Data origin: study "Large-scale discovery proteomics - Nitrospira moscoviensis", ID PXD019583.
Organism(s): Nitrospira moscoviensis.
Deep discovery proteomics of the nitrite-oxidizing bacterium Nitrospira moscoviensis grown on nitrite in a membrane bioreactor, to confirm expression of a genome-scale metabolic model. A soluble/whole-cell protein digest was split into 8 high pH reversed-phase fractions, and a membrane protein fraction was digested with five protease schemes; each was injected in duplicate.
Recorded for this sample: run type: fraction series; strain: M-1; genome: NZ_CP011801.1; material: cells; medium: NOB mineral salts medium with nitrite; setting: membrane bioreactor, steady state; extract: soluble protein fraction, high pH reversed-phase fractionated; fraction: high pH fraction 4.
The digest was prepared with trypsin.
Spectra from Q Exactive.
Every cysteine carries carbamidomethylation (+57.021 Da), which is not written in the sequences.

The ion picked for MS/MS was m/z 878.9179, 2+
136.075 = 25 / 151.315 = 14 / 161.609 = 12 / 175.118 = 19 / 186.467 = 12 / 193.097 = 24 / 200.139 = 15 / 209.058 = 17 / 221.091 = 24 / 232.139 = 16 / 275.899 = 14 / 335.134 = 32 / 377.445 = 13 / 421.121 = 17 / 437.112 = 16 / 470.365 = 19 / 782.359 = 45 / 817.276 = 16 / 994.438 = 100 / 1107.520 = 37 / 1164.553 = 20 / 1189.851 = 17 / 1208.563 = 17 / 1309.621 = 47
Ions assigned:
m/z 175.118: y1
m/z 232.139: y2
m/z 782.359: y6
m/z 994.438: y8
m/z 1107.520: y9
m/z 1208.563: y10
m/z 1309.621: y11
m/z 221.091: b2
m/z 335.134: b3
m/z 193.097: a2
m/z 136.075: imm. Y
Proposed peptides:
  GYNLTTLPDQVYCGR, very high, 99%
Formula: C76H117N21O25S
Matched intensity: 66%
Bonds covered: 9 of 14
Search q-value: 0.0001
Protein: Uncharacterized protein (NITMOv2_2515, A0A0K2GDB2)
Protein positions: 54-68
Taxon: Nitrospira moscoviensis
Order not fixed by the main ion series: G1-Y2, P8-D9, Q10-C13